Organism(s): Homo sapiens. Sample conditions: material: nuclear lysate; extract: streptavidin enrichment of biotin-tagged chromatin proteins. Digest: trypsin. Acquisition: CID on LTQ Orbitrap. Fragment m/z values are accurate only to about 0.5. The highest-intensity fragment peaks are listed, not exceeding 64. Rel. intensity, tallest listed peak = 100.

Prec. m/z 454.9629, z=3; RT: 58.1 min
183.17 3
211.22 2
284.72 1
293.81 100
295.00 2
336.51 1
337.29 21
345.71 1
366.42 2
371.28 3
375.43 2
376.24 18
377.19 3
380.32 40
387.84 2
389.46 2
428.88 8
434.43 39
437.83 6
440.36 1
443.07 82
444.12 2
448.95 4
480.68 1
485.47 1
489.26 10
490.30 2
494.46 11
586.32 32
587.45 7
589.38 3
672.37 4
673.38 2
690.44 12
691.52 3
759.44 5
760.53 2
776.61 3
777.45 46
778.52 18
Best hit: (tmt)-VIFTSPIK(tmt) (prob. 99%)
Calculated monoisotopic mass: 1361.8688 Da | Precursor mass error: -1.4 ppm | Explained intensity: 70% | Cleavages seen: 5 of 7 | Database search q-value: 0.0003 | Source protein: Exosome RNA helicase MTR4 (MTREX, P42285) | Protein positions: 185-192
Ion assignments: 293.81 y3^2, 337.29 y4^2, 376.24 y1, 377.19 y1 iso1, 380.32 b5-H2O^2, 389.46 b5^2, 428.88 b6-H2O^2, 437.83 b6^2, 448.95 precursor-H2O^3, 489.26 y2, 490.30 y2 iso1, 494.46 b7^2, 586.32 y3, 587.45 y3 iso1, 589.38 b3, 672.37 b4-H2O, 690.44 b4, 691.52 b4 iso1, 759.44 b5-H2O, 760.53 b5-H2O iso1, 777.45 b5, 778.52 b5 iso1